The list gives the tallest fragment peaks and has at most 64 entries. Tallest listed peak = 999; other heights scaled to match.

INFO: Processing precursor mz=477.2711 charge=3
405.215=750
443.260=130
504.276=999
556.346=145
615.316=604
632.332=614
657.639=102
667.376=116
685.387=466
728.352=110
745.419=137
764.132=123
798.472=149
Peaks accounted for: 504.276 -> y(4), 632.332 -> y(5), 745.419 -> y(6), 443.260 -> b(3), 556.346 -> b(4), 685.387 -> b(5), 798.472 -> b(6), 615.316 -> y(5)-NH3, 667.376 -> b(5)-H2O
ID: [+57.0215]-KKEIELQVTER
Confidence in the match: weak, 45%
Close rivals: K[+57.0215]KEIELQVTER, very weak, 15%; KK[+57.0215]EIELQVTER, very weak, 10%; something unlisted, very weak, 30%
Measured neutral mass: 1428.791 Da

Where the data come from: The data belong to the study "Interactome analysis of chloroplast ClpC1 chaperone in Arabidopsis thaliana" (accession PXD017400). Sample from Arabidopsis thaliana. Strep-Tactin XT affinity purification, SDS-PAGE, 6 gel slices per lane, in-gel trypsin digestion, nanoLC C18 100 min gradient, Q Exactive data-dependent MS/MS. Digestion: trypsin. The spectra were recorded on Q Exactive.